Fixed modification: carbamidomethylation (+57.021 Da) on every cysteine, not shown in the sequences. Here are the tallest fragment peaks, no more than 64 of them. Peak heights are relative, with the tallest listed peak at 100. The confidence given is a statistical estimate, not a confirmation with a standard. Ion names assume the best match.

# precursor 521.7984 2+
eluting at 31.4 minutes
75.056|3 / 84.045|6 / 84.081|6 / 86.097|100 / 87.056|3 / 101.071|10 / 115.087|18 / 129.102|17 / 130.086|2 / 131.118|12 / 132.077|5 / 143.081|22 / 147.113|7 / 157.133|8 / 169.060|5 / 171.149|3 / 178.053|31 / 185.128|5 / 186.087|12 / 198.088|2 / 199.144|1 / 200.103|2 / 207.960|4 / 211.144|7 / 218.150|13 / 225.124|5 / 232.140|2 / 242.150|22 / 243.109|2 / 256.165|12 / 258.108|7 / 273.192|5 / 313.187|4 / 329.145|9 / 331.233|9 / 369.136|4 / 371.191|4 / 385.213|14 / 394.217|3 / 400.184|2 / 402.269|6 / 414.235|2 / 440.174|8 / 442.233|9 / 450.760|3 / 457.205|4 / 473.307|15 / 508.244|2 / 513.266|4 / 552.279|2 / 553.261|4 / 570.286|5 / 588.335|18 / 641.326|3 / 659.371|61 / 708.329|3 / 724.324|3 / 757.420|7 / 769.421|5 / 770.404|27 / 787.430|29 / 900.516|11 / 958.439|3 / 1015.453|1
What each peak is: [(147.113, "y1 +K"), (218.150, "y2 +A"), (331.233, "y3 +L"), (402.269, "y4 +A"), (473.307, "y5 +A"), (588.335, "y6 +D"), (659.371, "y7 +A"), (787.430, "y8 +Q"), (394.217, "y8²⁺"), (900.516, "y9 +L"), (450.760, "y9²⁺"), (143.081, "b2 +AA"), (256.165, "b3 +L"), (570.286, "b6 +QAD"), (641.326, "b7 +A"), (129.102, "y1-H2O"), (130.086, "y1-NH3"), (769.421, "y8-H2O"), (770.404, "y8-NH3"), (385.213, "y8-H2O²⁺"), (552.279, "b6-H2O"), (553.261, "b6-NH3"), (115.087, "a2"), (157.133, "int AL-CO"), (185.128, "int AL"), (200.103, "int QA"), (242.150, "int LQ"), (258.108, "int ADA"), (313.187, "int ALQ"), (329.145, "int ADAA"), (371.191, "int DAAL"), (84.045, "imm. Q-NH3"), (84.081, "imm. K-NH3"), (86.097, "imm. L/I"), (101.071, "imm. Q")]
Call: AALQADAALAK
Chance of being right: 99%
Not ruled out: none
Chemical formula: C45H79N13O15; Precursor mass error: +0.4 ppm; Cleavages seen: 9 of 10; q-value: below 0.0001; Protein: Alanine dehydrogenase (RAM_40805, A0A9R0P5D0); Residues: 331-341; Organism: Amycolatopsis mediterranei; Measured neutral mass: 1041.582 Da; Stretches of unproven order: none

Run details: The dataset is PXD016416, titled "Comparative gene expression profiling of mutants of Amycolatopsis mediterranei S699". Species sampled: Amycolatopsis mediterranei S699. Sample conditions: material: cells. Cleavage enzyme: trypsin. Mass spectrometer used: Q Exactive.